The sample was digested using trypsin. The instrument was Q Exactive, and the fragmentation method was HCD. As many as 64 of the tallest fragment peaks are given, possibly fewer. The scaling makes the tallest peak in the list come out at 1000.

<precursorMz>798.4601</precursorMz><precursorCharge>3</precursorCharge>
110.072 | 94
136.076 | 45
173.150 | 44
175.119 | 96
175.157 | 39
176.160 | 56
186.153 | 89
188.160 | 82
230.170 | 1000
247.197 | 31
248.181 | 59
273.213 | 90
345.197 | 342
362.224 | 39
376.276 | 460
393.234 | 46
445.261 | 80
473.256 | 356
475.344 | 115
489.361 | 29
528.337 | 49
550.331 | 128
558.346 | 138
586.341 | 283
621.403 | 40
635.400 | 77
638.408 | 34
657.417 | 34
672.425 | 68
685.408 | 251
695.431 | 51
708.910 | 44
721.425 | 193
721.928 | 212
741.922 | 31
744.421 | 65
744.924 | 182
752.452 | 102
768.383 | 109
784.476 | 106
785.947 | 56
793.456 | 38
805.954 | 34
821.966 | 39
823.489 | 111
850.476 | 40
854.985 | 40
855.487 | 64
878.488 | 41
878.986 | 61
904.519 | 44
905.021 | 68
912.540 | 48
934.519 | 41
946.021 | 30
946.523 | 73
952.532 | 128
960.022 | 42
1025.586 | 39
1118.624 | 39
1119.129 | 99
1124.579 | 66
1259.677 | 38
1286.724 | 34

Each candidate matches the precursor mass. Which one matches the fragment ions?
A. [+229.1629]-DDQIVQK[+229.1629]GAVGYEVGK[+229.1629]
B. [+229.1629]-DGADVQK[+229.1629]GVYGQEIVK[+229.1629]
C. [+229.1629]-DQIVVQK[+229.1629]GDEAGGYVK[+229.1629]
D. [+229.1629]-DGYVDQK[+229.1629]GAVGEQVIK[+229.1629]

Choice C, [+229.1629]-DQIVVQK[+229.1629]GDEAGGYVK[+229.1629].

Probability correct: 99%
Labelled peaks: Imm-Y at 136.076; whole tag at 230.170; b1 at 345.197; y1 at 376.276; a2 at 445.261; b2 at 473.256; y2 at 475.344; a3 at 558.346; b3 at 586.341; b7++ at 635.400; y3 at 638.408; a4 at 657.417; b4 at 685.408; y4 at 695.431; b9++ at 721.425; b9++ M+1 at 721.928; y5 at 752.452; b5 at 784.476; b10++ at 785.947; y6 at 823.489; y12++ at 854.985; y12++ M+1 at 855.487; b13++ at 878.488; b13++ M+1 at 878.986; y13++ at 904.519; y13++ M+1 at 905.021; b6 at 912.540; y7-H2O at 934.519; y7 at 952.532; b14++ at 960.022; y9 at 1124.579